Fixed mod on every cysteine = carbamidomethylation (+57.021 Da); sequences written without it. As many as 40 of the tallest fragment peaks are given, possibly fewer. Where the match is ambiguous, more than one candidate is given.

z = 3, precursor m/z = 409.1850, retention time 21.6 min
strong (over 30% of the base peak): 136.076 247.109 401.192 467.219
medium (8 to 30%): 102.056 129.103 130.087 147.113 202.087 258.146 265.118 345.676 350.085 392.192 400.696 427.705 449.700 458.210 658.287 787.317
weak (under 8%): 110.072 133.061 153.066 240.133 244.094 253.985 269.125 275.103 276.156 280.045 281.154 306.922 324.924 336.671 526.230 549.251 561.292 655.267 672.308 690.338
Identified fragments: y1 +K (147.113); y2 +E (276.156); y4^2+ +RE (281.154); y5 +E (690.338); y5^2+ (345.676); y7^2+ +DQ (467.219); y1-H2O (129.103); y1-NH3 (130.087); y2-H2O (258.146); y5-H2O^2+ (336.671); y6-H2O^2+ (400.696); y6-NH3^2+ (401.192); y7-H2O^2+ (458.210); b2-H2O (275.103); a1 (102.056); a2 (265.118); DQ internal (244.094); imm(Y) (136.076)
Proposed sequence: EYDQEREEK
Reliability: very high
Formula: C50H76N14O22
Mass error: +6.0 ppm
Organism: Homo sapiens
Measured neutral mass: 1224.533 Da
Order taken from the database: E1-Y2, D3-Q4, R6-E7

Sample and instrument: Material from Homo sapiens was analysed. Experimental condition: material: colorectal tissue, microdissected cells (FFPE); clinical group: adenoma. Enzyme: trypsin. Which fragmentation method? HCD.